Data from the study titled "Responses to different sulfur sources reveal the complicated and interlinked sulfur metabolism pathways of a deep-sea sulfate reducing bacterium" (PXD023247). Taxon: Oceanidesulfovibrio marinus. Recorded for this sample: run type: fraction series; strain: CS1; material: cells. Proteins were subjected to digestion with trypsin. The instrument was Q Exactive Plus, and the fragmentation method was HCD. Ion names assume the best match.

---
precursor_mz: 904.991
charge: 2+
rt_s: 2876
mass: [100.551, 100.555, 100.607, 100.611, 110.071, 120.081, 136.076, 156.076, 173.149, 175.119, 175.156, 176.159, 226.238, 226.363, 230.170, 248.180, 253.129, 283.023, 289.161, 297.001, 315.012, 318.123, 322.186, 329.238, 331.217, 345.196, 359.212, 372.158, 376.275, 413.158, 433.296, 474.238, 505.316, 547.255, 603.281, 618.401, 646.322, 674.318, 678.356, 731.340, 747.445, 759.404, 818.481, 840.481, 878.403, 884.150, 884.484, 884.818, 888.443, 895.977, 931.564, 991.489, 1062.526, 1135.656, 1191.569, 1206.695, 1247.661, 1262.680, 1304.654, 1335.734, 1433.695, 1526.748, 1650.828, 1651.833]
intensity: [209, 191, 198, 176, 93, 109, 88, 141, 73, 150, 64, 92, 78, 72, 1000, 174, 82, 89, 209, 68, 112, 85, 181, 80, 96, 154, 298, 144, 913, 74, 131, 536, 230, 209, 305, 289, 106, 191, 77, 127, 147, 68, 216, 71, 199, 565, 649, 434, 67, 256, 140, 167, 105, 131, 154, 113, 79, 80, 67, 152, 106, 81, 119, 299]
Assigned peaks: [(376.275, "y1 +K(tmt)"), (505.316, "y2 +E"), (618.401, "y3 +L"), (747.445, "y4 +E"), (818.481, "y5 +A"), (931.564, "y6 +L"), (1135.656, "y8 +GF"), (1206.695, "y9 +A"), (1335.734, "y10 +E"), (359.212, "b1 +(tmt)-E"), (474.238, "b2 +N(deam)"), (603.281, "b3 +E"), (674.318, "b4 +A"), (731.340, "b5 +G"), (878.403, "b6 +F"), (991.489, "b7 +L"), (1062.526, "b8 +A"), (1191.569, "b9 +E"), (1304.654, "b10 +L"), (1433.695, "b11 +E"), (331.217, "a1"), (646.322, "a4"), (895.977, "precursor-H2O++"), (120.081, "Imm-F"), (230.170, "intact tag")]
Sequences that fit: {"(tmt)-EN(deam)EAGFLAELEK(tmt)": "99%"}
PTMs: a TMT 6/10/11-plex tag on the N-terminus, deamidation on N2 and a TMT 6/10/11-plex tag on K12
Molecular formula: C75[13C]8H131N15[15N]2O27
Share of listed intensity explained: 51%
Bonds covered: 11 of 11
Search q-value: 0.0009
Measured neutral mass: 1807.967 Da